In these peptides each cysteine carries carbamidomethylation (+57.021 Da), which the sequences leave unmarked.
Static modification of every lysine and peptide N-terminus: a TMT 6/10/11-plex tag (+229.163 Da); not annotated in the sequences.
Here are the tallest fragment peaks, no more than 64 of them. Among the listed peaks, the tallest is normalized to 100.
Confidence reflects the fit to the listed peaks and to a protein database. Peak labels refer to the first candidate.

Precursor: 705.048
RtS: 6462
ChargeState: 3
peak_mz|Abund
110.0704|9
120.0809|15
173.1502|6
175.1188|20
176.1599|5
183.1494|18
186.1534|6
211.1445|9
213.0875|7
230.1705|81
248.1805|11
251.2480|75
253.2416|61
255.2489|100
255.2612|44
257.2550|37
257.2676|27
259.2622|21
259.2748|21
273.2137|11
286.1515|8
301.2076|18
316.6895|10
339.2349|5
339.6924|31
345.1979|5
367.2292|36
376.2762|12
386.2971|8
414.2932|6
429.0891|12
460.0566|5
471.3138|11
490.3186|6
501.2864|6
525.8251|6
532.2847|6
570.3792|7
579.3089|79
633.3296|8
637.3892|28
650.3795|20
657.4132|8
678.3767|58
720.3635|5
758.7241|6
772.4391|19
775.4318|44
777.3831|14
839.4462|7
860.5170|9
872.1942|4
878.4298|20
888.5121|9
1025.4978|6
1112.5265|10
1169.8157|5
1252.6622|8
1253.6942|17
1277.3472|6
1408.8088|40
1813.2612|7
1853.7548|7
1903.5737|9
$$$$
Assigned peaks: tag ion = 230.1705, b3 = 579.3089, b4 = 678.3767, b5 = 775.4318, b1 = 367.2292, b4++ = 339.6924, a4 = 650.3795, y1 = 175.1188, y9 = 878.4298, imm F = 120.0809, y8 = 777.3831, y11 = 1112.5265, imm H = 110.0704, a6 = 860.5170, b6 = 888.5121, y2-NH3 = 286.1515, y6 = 633.3296, y5 = 532.2847, y10 = 1025.4978, a1 = 339.2349, y7 = 720.3635
Peptide candidates:
1. HPDVPLISFTGSTGTAQR - almost certain
PTMs: only the fixed ones; Molecular formula: C90[13C]4H150N25[15N]O29; Monoisotopic mass: 2112.1167 Da; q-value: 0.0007; From protein: Aldehyde dehydrogenase 8 family, member A1 (A0A3Q2C7C0); Location: 200-217; Organism: Cyprinodon variegatus; Observed mass: 2112.122 Da; Peptide ends: one end was not made by the enzyme; Order not shown by the fragments: P2-D3, G14-Q17

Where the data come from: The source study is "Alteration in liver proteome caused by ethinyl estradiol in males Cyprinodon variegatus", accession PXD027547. Sample from Cyprinodon variegatus. Sample details: run type: fraction series; material: liver; sex: male; TMT mix: 5 ethinyl estradiol 100 ng/L pools and 5 solvent control (DMSO) pools; time: 7 days exposure. The digestion used trypsin. The spectra were recorded on LTQ Orbitrap Elite.